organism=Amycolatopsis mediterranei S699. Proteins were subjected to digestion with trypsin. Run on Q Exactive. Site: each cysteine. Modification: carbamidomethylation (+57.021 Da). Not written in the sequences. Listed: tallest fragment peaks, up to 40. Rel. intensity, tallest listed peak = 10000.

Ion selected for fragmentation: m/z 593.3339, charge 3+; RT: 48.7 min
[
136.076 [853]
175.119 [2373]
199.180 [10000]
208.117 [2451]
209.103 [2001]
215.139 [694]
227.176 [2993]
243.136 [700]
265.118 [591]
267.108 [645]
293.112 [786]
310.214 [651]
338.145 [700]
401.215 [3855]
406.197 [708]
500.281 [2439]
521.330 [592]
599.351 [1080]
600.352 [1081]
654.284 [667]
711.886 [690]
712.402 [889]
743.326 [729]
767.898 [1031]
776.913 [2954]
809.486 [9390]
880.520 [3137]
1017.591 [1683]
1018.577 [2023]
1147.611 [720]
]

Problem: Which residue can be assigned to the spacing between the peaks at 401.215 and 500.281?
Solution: The gap comes to 99.066. The residue that fits is valine (V), residue mass 99.068.

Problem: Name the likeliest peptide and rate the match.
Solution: LLEYLEHAPLVVPER
Confidence in the match: 0.99
Competing matches: none found

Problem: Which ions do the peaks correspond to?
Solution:
  175.119 y1
  401.215 y3
  500.281 y4
  599.351 y5
  809.486 y7
  880.520 y8
  1017.591 y9
  711.886 y12(2+)
  227.176 b2
  767.898 y13-NH3(2+)
  199.180 a2
  209.103 internal HA
  215.139 internal LE-CO
  243.136 internal LE
  265.118 internal EY-CO
  267.108 internal EH
  293.112 internal EY
  310.214 internal PLV
  338.145 internal EHA
  406.197 internal LEY
  136.076 immonium Y

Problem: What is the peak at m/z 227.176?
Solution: The ion observed at m/z 227.176 is b2. It represents the first 2 residues (LL), charge 1+.

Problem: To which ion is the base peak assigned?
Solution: m/z 199.180 is assigned as a2, that is, the first 2 residues (LL), charge 1+, minus CO.

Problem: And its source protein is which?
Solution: TNT domain-containing protein (RAM_04180, A0A9R0U693), residues 186 to 200.

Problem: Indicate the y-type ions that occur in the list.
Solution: y1, y3, y4, y5, y7, y8, y9 and y12.